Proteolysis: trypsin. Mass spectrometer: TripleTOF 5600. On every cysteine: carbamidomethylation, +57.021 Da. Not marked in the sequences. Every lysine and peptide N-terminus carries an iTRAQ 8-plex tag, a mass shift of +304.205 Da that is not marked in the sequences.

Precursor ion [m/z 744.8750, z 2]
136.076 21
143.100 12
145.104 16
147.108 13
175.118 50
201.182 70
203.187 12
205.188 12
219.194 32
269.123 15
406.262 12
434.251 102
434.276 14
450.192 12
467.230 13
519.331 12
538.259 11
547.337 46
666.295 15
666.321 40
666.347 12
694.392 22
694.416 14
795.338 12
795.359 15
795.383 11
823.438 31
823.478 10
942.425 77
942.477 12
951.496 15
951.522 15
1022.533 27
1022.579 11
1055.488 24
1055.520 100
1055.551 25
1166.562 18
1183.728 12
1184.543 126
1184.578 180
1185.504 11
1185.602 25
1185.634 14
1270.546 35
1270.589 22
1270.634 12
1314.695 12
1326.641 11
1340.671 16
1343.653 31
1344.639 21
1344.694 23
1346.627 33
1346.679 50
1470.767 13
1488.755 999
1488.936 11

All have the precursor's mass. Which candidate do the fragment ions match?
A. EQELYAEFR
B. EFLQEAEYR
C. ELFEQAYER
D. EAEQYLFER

The peptide is ELFEQAYER (C).

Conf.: 0.99
Assigned peaks: 175.12 (y1), 467.23 (y3), 538.26 (y4), 666.32 (y5), 795.36 (y6), 942.43 (y7), 1055.52 (y8), 434.25 (b1), 547.34 (b2), 694.42 (b3), 823.44 (b4), 951.52 (b5), 1022.53 (b6), 1185.60 (b7), 450.19 (y3-NH3), 406.26 (a1), 1488.76 (p), 136.08 (Y immonium)